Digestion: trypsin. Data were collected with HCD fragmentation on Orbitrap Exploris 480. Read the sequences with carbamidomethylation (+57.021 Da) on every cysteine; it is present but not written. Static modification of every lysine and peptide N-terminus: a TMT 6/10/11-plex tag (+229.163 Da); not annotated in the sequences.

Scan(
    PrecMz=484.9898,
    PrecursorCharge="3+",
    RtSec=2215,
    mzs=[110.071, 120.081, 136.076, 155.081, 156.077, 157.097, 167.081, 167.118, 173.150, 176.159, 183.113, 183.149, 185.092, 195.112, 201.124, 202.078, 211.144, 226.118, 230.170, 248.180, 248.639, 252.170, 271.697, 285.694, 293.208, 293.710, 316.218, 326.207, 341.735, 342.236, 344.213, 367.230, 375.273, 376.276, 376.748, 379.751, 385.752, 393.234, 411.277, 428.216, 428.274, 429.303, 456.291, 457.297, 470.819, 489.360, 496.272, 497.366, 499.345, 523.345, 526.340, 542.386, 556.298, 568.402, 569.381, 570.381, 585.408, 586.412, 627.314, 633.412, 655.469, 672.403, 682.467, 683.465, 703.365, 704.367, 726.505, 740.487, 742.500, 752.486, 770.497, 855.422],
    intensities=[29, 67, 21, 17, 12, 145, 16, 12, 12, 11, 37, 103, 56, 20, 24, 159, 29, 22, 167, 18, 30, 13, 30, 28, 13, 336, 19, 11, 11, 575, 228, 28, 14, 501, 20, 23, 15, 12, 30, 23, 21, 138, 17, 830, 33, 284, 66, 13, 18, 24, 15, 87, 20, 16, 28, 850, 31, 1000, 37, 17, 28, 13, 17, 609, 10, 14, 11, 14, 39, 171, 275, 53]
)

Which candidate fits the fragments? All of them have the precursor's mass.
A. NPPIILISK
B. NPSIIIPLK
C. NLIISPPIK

Which one? C, NLIISPPIK. In terms of matched b and y ions, the counts are 2 for A, 5 for B and 11 for C.

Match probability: 99%
Fragment ions:
157.097,int(SP-CO)
167.081,int(SP-H2O)
167.118,int(PP-CO)
183.113,int(IS-H2O)
183.149,int(PI-CO)
185.092,int(SP)
195.112,int(PP)
201.124,int(IS)
211.144,int(PI)
230.170,tag ion
293.710,y3 2+
316.218,a1
342.236,y4 2+
344.213,b1
376.276,y1
376.748,y5-H2O 2+
385.752,y5 2+
429.303,a2
457.297,b2
489.360,y2
542.386,a3
568.402,y3-H2O
569.381,y3-NH3
570.381,b3
586.412,y3
655.469,a4
683.465,b4
742.500,a5
752.486,b5-H2O
770.497,b5